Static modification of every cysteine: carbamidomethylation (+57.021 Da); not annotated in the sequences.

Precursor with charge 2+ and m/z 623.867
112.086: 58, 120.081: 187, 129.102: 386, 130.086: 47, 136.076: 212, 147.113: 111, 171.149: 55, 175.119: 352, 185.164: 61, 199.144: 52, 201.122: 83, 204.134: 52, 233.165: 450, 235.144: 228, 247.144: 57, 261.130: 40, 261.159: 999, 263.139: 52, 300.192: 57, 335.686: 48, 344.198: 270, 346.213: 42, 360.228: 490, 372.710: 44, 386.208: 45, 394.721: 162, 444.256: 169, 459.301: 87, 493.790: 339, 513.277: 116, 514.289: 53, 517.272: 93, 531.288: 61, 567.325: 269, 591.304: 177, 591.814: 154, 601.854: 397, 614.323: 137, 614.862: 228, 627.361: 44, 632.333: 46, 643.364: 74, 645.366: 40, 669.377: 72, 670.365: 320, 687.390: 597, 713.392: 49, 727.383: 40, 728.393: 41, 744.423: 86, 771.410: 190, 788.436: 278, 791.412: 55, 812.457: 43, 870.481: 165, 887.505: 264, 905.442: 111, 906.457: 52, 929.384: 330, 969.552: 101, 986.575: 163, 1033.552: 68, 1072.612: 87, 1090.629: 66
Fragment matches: y1 (175.119) | y6 (687.390) | y6^2 (344.198) | y7 (788.436) | y7^2 (394.721) | y8 (887.505) | y8^2 (444.256) | y9 (986.575) | y9^2 (493.790) | y10^2 (567.325) | b2 (261.159) | b3 (360.228) | b4 (459.301) | b10 (1072.612) | y6-H2O (669.377) | y6-NH3 (670.365) | y6-NH3^2 (335.686) | y7-NH3 (771.410) | y7-NH3^2 (386.208) | y8-NH3 (870.481) | y9-NH3 (969.552) | a2 (233.165) | precursor-H2O^2 (614.862) | internal VV-CO (171.149) | internal VV (199.144) | internal VT (201.122) | internal FV (247.144) | internal VVT (300.192) | internal FVV (346.213) | internal PGTTR (513.277) | immonium R-NH3 (112.086) | immonium F (120.081)
Top hit: LFVVTPGTTRR (confidence 0.99)
Monoisotopic mass: 1245.7194 Da | Explained intensity: 67% | Backbone bonds with an ion: 6 of 10 | Order not shown by the fragments: P6-R10

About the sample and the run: Experimental condition: run type: standard. Fragmentation: HCD. The peptides are synthetic standards.